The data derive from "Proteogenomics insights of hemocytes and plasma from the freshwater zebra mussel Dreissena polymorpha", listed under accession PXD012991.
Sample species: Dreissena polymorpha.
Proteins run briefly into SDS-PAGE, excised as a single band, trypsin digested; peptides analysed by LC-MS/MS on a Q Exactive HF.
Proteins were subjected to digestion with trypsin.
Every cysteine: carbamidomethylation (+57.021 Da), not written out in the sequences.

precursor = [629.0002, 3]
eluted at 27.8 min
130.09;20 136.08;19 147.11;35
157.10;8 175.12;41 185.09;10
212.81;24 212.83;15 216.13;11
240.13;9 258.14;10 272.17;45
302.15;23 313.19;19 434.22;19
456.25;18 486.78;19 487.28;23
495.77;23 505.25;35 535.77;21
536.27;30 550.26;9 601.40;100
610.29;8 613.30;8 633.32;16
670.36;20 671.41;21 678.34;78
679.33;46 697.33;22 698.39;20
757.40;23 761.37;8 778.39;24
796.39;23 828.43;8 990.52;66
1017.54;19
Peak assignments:
130.09: y1-NH3
147.11: y1
258.14: y2-H2O
313.19: int PSK
434.22: y4
495.77: y9²⁺
678.34: y6
697.33: b7
778.39: b8-H2O
796.39: b8
990.52: y9
Peptide matches:
  ATHTQGTVVPSKPFSAEK: 90%
PTMs: none
Theoretical neutral mass: 1883.9741 Da
Share of listed intensity explained: 34%
Bonds covered: 6 of 17
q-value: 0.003
Order not shown by the fragments: A1-T7, P10-K12, P13-F14, S15-E17